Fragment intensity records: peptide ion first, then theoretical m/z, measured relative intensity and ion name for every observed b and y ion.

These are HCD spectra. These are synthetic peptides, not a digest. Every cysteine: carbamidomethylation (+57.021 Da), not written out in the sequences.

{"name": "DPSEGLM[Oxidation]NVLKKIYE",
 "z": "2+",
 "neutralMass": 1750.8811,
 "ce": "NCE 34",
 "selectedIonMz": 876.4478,
 "peak_mz": [148.060,213.087,300.119,311.124,424.208,429.162,486.183,552.303,577.318,599.267,633.860,662.371,664.848,680.398,721.390,726.892,770.408,793.482,802.921,818.934,860.345,892.550,959.414,1006.593,1072.498,1153.629,1200.593,1266.713,1323.734,1328.688],
 "I": [17,37,44,73,7,21,32,46,6,27,4,20,35,42,56,13,14,25,24,100,10,7,25,14,18,11,4,3,11,8],
 "ion": ["y(1)","b(2)","b(3)","y(2)","y(3)","b(4)","b(5)","y(4)","y(9)^2","b(6)","y(10)^2","y(11)^2","b(12)^2","y(5)","b(13)^2","y(12)^2","y(13)^2","y(6)","b(14)^2","y(14)^2","b(8)","y(7)","b(9)","y(8)","b(10)","y(9)","b(11)","y(10)","y(11)","b(12)"]}

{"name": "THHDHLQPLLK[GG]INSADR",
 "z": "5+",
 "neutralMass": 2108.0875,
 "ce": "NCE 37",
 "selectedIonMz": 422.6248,
 "peak_mz": [175.119,181.095,224.611,239.114,290.146,290.472,314.633,338.175,361.183,371.175,376.173,435.204,448.215,459.244,483.731,491.200,515.786,540.273,562.258,628.259,675.342,741.343,869.401,917.480],
 "I": [71,4,1,44,35,2,36,1,30,32,13,100,43,7,14,19,4,7,80,47,76,31,22,11],
 "ion": ["y(1)","y(3)^2","y(4)^2","b(2)","y(2)","b(7)^3","b(5)^2","y(6)^2","y(3)","b(6)^2","b(3)","b(7)^2","y(4)","y(7)^2","b(8)^2","b(4)","y(8)^2","b(9)^2","y(5)","b(5)","y(6)","b(6)","b(7)","y(7)"]}

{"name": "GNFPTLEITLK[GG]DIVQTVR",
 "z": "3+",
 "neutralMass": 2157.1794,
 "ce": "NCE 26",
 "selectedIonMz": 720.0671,
 "peak_mz": [172.072,175.119,274.187,319.140,375.235,503.294,536.809,593.351,602.362,630.325,643.875,700.417,715.446,722.378,764.938,821.480,830.473,872.004,920.531,994.065,1072.611,1185.695,1286.743,1399.827],
 "I": [24,3,1,14,3,9,5,3,15,2,5,4,4,2,8,5,11,11,100,13,5,2,4,1],
 "ion": ["b(2)","y(1)","y(2)","b(3)","y(3)","y(4)","y(8)^2","y(9)^2","y(5)","b(6)","y(10)^2","y(11)^2","y(6)","b(12)^2","y(12)^2","y(13)^2","y(7)","y(14)^2","y(15)^2","y(16)^2","y(8)","y(9)","y(10)","y(11)"]}

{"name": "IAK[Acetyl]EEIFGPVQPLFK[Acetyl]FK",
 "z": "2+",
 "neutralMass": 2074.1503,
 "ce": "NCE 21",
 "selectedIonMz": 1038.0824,
 "peak_mz": [294.181,355.234,464.287,484.277,611.355,613.319,726.403,821.492,873.472,930.493,946.022,949.551,1126.614,1145.672,1202.693,1254.673,1349.762,1462.846,1591.888],
 "I": [8,21,20,7,13,28,47,39,61,27,7,14,4,50,100,23,75,7,7],
 "ion": ["y(2)","b(3)","y(3)","b(4)","y(4)","b(5)","b(6)","y(6)","b(7)","b(8)","y(15)^2","y(7)","b(10)","y(9)","y(10)","b(11)","y(11)","y(12)","y(13)"]}

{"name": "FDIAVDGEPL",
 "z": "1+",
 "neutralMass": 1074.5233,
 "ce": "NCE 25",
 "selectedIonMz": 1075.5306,
 "peak_mz": [229.155,358.197,376.187,447.224,530.246,546.292,629.314,661.319,718.341,847.383,944.436],
 "I": [33,3,12,32,3,28,4,17,11,100,3],
 "ion": ["y(2)","y(3)","b(3)","b(4)","y(5)","b(5)","y(6)","b(6)","b(7)","b(8)","b(9)"]}

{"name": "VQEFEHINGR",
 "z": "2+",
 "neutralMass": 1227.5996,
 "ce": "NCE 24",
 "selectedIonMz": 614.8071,
 "peak_mz": [175.119,228.134,232.140,346.183,357.177,436.722,459.267,501.244,504.245,565.273,596.326,633.288,725.369,770.347,872.437,883.431,997.474,1001.480],
 "I": [4,54,6,22,27,12,14,33,6,47,44,7,30,13,44,12,3,100],
 "ion": ["y(1)","b(2)","y(2)","y(3)","b(3)","y(7)^2","y(4)","y(8)^2","b(4)","y(9)^2","y(5)","b(5)","y(6)","b(6)","y(7)","b(7)","b(8)","y(8)"]}

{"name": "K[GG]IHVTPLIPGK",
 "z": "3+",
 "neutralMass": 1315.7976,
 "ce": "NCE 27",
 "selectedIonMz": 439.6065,
 "peak_mz": [147.113,151.097,204.134,247.148,296.682,301.187,312.708,347.206,356.229,363.231,395.732,414.271,452.274,481.295,493.288,527.355,537.837,592.357,624.408,693.404,725.456,824.524,903.541,961.583,1016.625],
 "I": [6,3,9,3,4,100,42,12,1,7,4,17,4,9,12,6,1,6,37,9,8,3,15,2,2],
 "ion": ["y(1)","y(3)^2","y(2)","b(3)^2","b(4)^2","y(3)","y(6)^2","b(5)^2","b(2)","y(7)^2","b(6)^2","y(4)","b(7)^2","y(9)^2","b(3)","y(5)","y(10)^2","b(4)","y(6)","b(5)","y(7)","y(8)","b(7)","y(9)","b(8)"]}

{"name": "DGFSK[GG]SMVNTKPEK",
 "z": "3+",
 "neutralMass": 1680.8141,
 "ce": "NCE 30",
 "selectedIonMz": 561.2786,
 "peak_mz": [147.113,173.056,276.155,301.679,320.124,358.701,368.667,373.208,407.156,408.235,434.187,473.755,501.303,517.271,602.351,638.340,681.856,716.394,736.326,755.390,783.901,815.462,867.367,946.503,966.435,1033.535],
 "I": [18,12,4,3,15,11,2,65,3,14,2,6,13,40,21,34,100,65,9,39,10,22,15,8,4,21],
 "ion": ["y(1)","b(2)","y(2)","y(5)^2","b(3)","y(6)^2","b(6)^2","y(3)","b(4)","y(7)^2","b(7)^2","y(8)^2","y(4)","y(9)^2","y(5)","y(10)^2","y(11)^2","y(6)","b(6)","y(12)^2","y(13)^2","y(7)","b(7)","y(8)","b(8)","y(9)"]}

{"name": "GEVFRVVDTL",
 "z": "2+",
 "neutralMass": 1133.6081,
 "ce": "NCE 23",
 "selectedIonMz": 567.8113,
 "peak_mz": [132.102,187.071,233.150,286.140,344.692,348.177,394.227,433.208,447.245,451.740,474.779,502.264,546.313,589.309,688.378,702.414,787.446,849.483,902.473,948.551,1003.521],
 "I": [39,50,67,26,1,33,4,3,6,10,22,55,5,15,25,16,100,51,72,33,53],
 "ion": ["y(1)","b(2)","y(2)","b(3)","b(6)^2","y(3)","b(7)^2","b(4)","y(4)","b(8)^2","y(8)^2","b(9)^2","y(5)","b(5)","b(6)","y(6)","b(7)","y(7)","b(8)","y(8)","b(9)"]}

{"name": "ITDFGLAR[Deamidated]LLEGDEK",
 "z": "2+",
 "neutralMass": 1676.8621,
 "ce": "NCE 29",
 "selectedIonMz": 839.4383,
 "peak_mz": [147.113,215.139,276.155,330.166,391.182,448.204,477.234,534.256,572.814,577.246,601.325,647.340,674.859,690.330,718.377,732.372,782.896,803.415,875.462,960.500,988.546,1031.537,1101.630,1144.621,1201.642,1287.694,1348.711,1463.738,1564.785],
 "I": [10,43,32,60,10,65,10,47,2,61,4,27,6,71,21,1,2,100,6,43,50,76,15,22,56,1,16,20,5],
 "ion": ["y(1)","b(2)","y(2)","b(3)","y(3)","y(4)","b(4)","b(5)","y(10)^2","y(5)","y(11)^2","b(6)","y(12)^2","y(6)","b(7)","y(13)^2","y(14)^2","y(7)","b(8)","y(8)","b(9)","y(9)","b(10)","y(10)","y(11)","b(12)","y(12)","y(13)","y(14)"]}

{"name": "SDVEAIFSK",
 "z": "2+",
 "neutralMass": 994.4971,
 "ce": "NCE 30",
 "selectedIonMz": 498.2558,
 "peak_mz": [147.113,203.066,234.145,302.135,381.213,397.226,431.177,494.297,502.214,565.334,694.377,793.445,908.472],
 "I": [9,50,24,15,46,9,4,17,6,68,100,59,11],
 "ion": ["y(1)","b(2)","y(2)","b(3)","y(3)","y(7)^2","b(4)","y(4)","b(5)","y(5)","y(6)","y(7)","y(8)"]}

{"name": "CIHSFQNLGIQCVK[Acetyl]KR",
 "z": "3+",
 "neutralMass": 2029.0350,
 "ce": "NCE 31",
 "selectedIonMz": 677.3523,
 "peak_mz": [175.119,303.214,411.181,430.742,444.195,473.319,515.795,572.388,693.388,732.419,766.922,773.340,810.438,860.477,878.967,887.383,973.561,1030.583,1057.488],
 "I": [25,8,23,9,27,13,13,9,11,58,22,8,49,100,59,48,11,58,55],
 "ion": ["y(1)","y(2)","b(3)","y(6)^2","b(7)^2","y(3)","y(8)^2","y(4)","y(11)^2","y(5)","y(12)^2","b(6)","y(13)^2","y(6)","y(14)^2","b(7)","y(7)","y(8)","b(9)"]}

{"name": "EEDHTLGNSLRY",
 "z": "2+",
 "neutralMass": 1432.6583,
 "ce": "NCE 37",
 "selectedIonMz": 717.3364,
 "peak_mz": [182.081,338.182,374.119,451.266,511.178,530.780,538.298,588.294,612.226,626.799,652.341,652.815,709.363,725.310,782.332,822.447,896.374,923.495,983.406,1060.553,1175.580],
 "I": [4,10,2,8,22,8,13,2,15,11,13,1,100,2,2,95,2,100,2,11,6],
 "ion": ["y(1)","y(2)","b(3)","y(3)","b(4)","y(9)^2","y(4)","y(10)^2","b(5)","b(11)^2","y(5)","y(11)^2","y(6)","b(6)","b(7)","y(7)","b(8)","y(8)","b(9)","y(9)","y(10)"]}

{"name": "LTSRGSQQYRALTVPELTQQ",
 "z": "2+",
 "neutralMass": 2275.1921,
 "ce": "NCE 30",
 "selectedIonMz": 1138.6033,
 "peak_mz": [147.076,275.135,376.183,458.272,489.267,589.307,681.368,715.362,730.384,731.892,781.426,814.430,858.443,894.474,951.016,1065.569,1177.607,1418.764,1546.822,1818.934],
 "I": [25,15,12,30,8,8,5,100,8,10,15,10,10,65,8,35,5,10,10,5],
 "ion": ["y(1)","y(2)","y(3)","b(4)","y(4)","b(10)^2","b(12)^2","y(6)","b(7)","b(13)^2","b(14)^2","y(7)","b(8)","b(16)^2","b(17)^2","b(19)^2","b(10)","y(12)","y(13)","y(16)"]}